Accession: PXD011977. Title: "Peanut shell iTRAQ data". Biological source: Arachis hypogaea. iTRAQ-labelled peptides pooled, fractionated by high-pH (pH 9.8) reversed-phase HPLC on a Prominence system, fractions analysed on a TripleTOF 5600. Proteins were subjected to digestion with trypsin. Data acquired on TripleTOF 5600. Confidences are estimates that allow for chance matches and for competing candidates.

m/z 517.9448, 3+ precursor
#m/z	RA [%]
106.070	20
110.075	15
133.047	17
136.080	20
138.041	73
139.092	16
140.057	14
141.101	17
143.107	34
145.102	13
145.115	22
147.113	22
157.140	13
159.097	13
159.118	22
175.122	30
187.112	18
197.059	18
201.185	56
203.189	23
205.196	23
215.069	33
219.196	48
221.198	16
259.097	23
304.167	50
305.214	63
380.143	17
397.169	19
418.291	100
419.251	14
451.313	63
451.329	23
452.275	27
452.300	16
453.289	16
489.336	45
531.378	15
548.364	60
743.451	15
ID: (+304.21)-LALC(+57.02)EELDER
How sure: probable
Molecular formula: C58[13C]7H110N17[15N]O23S
Calculated monoisotopic mass: 1550.7917 Da
Mass error: +13.4 ppm
Intensity explained: 22%
Cleavages seen: 3 of 9
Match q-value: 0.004
Protein: DUF7906 domain-containing protein (Ahy_A05g023431, A0A445D3H3)
Organism: Arachis hypogaea
Measured neutral mass: 1550.813 Da
Stretches of unproven order: L3-D8, E9-R10
Fragment matches: {"304.167": "y2", "418.291": "b1", "489.336": "b2", "305.214": "cleaved tag"}